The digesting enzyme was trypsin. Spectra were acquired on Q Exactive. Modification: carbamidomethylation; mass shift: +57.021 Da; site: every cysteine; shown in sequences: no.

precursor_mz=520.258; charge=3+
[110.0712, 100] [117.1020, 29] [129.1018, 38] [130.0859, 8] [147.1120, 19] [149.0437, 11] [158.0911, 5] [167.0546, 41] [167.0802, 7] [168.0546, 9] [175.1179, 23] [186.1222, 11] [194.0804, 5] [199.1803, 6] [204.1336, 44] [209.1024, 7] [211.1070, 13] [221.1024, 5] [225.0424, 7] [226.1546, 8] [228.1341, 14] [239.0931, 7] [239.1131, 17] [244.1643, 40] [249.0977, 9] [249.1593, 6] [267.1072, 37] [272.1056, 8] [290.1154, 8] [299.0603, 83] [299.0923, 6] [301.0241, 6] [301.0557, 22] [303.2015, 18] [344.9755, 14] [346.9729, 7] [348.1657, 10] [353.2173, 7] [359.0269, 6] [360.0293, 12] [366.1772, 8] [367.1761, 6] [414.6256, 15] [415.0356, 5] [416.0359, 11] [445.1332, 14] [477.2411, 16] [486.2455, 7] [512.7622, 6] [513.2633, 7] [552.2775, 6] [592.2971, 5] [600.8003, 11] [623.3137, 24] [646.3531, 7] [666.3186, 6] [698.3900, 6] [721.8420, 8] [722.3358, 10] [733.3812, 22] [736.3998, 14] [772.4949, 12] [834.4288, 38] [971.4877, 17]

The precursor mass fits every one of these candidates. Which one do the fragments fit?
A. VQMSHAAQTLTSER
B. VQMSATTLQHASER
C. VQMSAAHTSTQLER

Choice C, VQMSAAHTSTQLER. Looking at matched b and y ions, we get 5 for A, 4 for B and 9 for C.

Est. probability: 0.99
Explained peaks:
- 175.1179: y1
- 646.3531: y5
- 733.3812: y6
- 834.4288: y7
- 971.4877: y8
- 486.2455: y8++
- 600.8003: y11++
- 666.3186: y12++
- 228.1341: b2
- 158.0911: y1-NH3
- 477.2411: y8-H2O++
- 512.7622: y9-H2O++
- 721.8420: y13-NH3++
- 211.1070: b2-NH3
- 272.1056: internal MSA-H2O
- 290.1154: internal MSA
- 110.0712: imm. H
Probable co-eluting peptide: HEVSVALVGK (2+, m/z 519.80): y1 147.1120, y2 204.1336, b2 267.1072, y3 303.2015, b3 366.1772, b5 552.2775, b6 623.3137, b7 736.3998, y8 772.4949